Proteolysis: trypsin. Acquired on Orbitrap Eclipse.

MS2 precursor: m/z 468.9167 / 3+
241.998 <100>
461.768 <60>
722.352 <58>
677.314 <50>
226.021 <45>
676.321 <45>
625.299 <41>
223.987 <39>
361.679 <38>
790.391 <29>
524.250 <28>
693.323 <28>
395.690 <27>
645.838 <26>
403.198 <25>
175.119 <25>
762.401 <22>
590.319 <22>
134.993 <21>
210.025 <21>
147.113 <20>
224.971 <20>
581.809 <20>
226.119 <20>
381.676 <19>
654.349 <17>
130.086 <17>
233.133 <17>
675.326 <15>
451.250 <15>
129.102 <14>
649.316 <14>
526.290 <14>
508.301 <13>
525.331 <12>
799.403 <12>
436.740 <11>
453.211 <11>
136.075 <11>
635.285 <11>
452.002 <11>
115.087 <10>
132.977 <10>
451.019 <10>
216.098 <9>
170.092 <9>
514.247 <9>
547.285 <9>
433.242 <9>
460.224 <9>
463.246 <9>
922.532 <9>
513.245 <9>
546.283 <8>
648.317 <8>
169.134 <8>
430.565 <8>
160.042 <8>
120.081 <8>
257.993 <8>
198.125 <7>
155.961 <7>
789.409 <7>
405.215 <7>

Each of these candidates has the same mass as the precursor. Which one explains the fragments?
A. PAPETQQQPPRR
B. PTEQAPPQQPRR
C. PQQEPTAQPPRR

Option C: PQQEPTAQPPRR. b and y ions matched to peaks: 3 for A, 2 for B and 8 for C.

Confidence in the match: secure
Annotated peaks:
m/z 461.77: y8++
m/z 645.84: y11-NH3++
m/z 175.12: y1
m/z 590.32: y10++
m/z 581.81: y10-NH3++
m/z 226.12: b2
m/z 654.35: y11++
m/z 526.29: y9++
m/z 508.30: y4-NH3
m/z 525.33: y4
m/z 463.25: p-NH3+++
m/z 922.53: y8
m/z 198.13: a2